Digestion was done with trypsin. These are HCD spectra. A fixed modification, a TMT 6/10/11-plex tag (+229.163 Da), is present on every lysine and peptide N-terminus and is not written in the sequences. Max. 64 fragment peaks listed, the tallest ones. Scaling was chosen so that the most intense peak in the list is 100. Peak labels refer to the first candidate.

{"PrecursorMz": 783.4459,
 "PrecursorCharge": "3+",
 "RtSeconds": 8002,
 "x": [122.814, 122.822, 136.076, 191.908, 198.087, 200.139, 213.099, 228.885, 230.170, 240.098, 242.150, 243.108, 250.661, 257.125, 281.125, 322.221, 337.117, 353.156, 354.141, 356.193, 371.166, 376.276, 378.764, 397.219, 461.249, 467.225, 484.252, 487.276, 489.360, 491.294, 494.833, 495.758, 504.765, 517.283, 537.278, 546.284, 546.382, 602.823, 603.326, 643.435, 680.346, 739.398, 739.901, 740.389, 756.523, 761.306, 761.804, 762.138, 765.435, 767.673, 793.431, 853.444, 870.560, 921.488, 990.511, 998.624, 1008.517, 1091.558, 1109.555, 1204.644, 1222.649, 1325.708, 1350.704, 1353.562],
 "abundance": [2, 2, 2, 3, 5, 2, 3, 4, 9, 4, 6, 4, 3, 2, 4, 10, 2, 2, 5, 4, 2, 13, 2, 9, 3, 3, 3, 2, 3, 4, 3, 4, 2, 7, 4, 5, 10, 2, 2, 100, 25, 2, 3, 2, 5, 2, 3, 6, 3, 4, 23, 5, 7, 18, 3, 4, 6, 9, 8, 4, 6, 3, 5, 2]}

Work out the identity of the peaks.
376.276 (y1 +K), 489.360 (y2 +L), 546.382 (y3 +G), 643.435 (y4 +P), 322.221 (y4^2+), 756.523 (y5 +L), 378.764 (y5^2+), 870.560 (y6 +N), 998.624 (y7 +Q), 517.283 (b3 +SAE), 680.346 (b4 +Y), 793.431 (b5 +I), 921.488 (b6 +Q), 1008.517 (b7 +S), 1222.649 (b9 +TL), 1350.704 (b10 +Q), 990.511 (b7-H2O), 1091.558 (b8-H2O), 1204.644 (b9-H2O), 765.435 (a5), 242.150 (internal IQ), 243.108 (internal QN), 257.125 (internal QQ), 356.193 (internal QNL), 371.166 (internal QQN), 484.252 (internal LQQN), 136.076 (Imm-Y), 230.170 (tag ion)

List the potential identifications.
1. SAEYIQSTLQQNLPGLK (99%)

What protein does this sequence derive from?
Peptide ABC transporter substrate-binding protein (BWR10_09865, A0A853J5K3), residues 396 to 412 (other genes whose proteins hold it: 1).

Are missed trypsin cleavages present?
Count: 0.

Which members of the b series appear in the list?
b3, b4, b5, b6, b7, b9 and b10.

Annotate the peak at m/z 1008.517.
m/z 1008.517 is b7: the first 7 residues (SAEYIQS), charge 1+.